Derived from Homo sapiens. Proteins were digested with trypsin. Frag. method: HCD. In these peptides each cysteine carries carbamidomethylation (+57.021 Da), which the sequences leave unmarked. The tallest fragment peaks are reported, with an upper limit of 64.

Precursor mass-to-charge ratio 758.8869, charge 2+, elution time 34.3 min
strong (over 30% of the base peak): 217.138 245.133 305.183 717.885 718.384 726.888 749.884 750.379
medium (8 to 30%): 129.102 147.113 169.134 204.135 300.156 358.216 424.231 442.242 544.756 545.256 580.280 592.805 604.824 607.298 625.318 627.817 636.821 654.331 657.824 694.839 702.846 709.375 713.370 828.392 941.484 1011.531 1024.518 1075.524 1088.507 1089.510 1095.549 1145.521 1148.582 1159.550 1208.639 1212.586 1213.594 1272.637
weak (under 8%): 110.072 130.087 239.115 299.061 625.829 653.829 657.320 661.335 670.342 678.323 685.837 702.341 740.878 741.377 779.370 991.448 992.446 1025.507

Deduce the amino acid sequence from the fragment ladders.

Neutral mass 1515.759 Da (precursor m/z 758.8869, 2+).

y ions: C-terminus first, starting mass water plus a proton (19.018):
y1 147.113: +128.095 = K
y2 204.135: +57.022 = G
y3 305.183: +101.048 = T
y4 442.242: +137.059 = H
y6 713.370: +271.128 = a gap that could be D + R
y7 828.392: +115.022 = D
y8 941.484: +113.092 = L/I
y9 1088.507: +147.023 = M(+15.99)
y10 1159.550: +71.043 = A
y11 1272.637: +113.087 = L/I
MH+ minus the last y ion: 244.13 = a gap that could be F + P, or L/I + M

b series, read from the N-terminus, starting from a proton (1.007):
b2 245.133: +244.126 = a gap that could be F + P, or L/I + M
b3 358.216: +113.083 = L/I
b(n) 1075.524: +717.308 = a gap, left open
b(n) 1212.586: +137.062 = H
Subtracting water and the last b ion from MH+: 286.17 = a gap, left open

Result: <244.126>LAM[Oxidation]LD<271.128>HTGK, incomplete where a mass is shown. Any L could be I.

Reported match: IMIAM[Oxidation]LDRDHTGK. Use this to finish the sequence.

244.126 Da is IM, whose residues add up to 244.125.
271.128 Da is RD, whose residues add up to 271.128.
The peptide's calculated mass is 1515.754 Da.

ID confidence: 99%
Peaks accounted for: 726.89 [precursor-64^2+], 245.13 [b(2)], 217.14 [a(2)], 750.38 [precursor-17^2+], 305.18 [y(3)], 749.88 [precursor-18^2+], 545.26 [y(9)^2+ isotope], 442.24 [y(4)], 713.37 [y(6)], 204.14 [y(2)], 544.76 [y(9)^2+], 1095.55 [y(10)-64], 636.82 [y(11)^2+], 1089.51 [y(9) isotope], 1088.51 [y(9)], 604.82 [y(11)-64^2+], 1208.64 [y(11)-64], 1148.58 [b(10)-64], 1011.53 [b(9)-64], 1075.52 [b(9)], 1159.55 [y(10)], 358.22 [b(3)], 129.10 [y(1)-18], 1024.52 [y(9)-64], 1213.59 [b(10) isotope], 1212.59 [b(10)], 1272.64 [y(11)], 941.48 [y(8)], 828.39 [y(7)], 627.82 [y(11)-18^2+], 580.28 [y(10)^2+], 147.11 [y(1)], 424.23 [y(4)-18], 702.85 [y(12)^2+ isotope], 702.34 [y(12)^2+], 110.07 [imm(H)], 685.84 [b(12)^2+], 670.34 [y(12)-64^2+], 657.32 [b(11)^2+], 239.12 [internal-HT], 130.09 [y(1)-17]